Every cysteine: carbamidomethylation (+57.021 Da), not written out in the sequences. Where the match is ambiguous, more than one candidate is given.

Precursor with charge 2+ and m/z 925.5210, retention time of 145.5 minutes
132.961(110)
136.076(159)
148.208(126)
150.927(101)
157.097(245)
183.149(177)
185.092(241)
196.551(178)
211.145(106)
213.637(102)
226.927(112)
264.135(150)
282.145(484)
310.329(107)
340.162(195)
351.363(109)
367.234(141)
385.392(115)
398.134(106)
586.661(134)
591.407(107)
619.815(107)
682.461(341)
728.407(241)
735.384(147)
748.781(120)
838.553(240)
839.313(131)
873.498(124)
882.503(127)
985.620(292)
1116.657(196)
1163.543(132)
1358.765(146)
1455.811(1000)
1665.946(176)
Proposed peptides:
* SPPLPNQMFGVPLALLR | high
Modified residues: none; Molecular formula: C86H140N22O21S; Theoretical neutral mass: 1849.0284 Da; Bond coverage: 8 of 16; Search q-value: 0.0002; Protein's organism: Sparus aurata; Observed mass: 1849.027 Da; Stretches of unproven order: S1-P2, N6-Q7, G10-V11, P12-R17
Identified fragments: 157.097 -> a_2, 183.149 -> internal PL-CO, 185.092 -> b_2, 211.145 -> internal PL, 264.135 -> b_3-H2O, 282.145 -> b_3, 340.162 -> internal PNQ, 367.234 -> internal GVPL, 682.461 -> y_6, 728.407 -> y_13^2, 838.553 -> y_8, 873.498 -> y_16-NH3^2, 985.620 -> y_9, 1116.657 -> y_10, 1358.765 -> y_12, 1455.811 -> y_13, 1665.946 -> y_15

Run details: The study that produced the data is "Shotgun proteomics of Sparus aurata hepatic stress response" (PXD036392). Sample: Sparus aurata. Liver proteins extracted in urea/thiourea/CHAPS, cleaned up, SP3 digestion with Trypsin/LysC; 500 ng peptides on nanoLC (50 cm C18 EASY-Spray) coupled to Q Exactive, positive-mode DDA top-10 HCD, label-free. Recorded for this sample: material: liver; trial: hypoxia; time: 48 h. The enzyme used for digestion was trypsin. Source instrument: Q Exactive.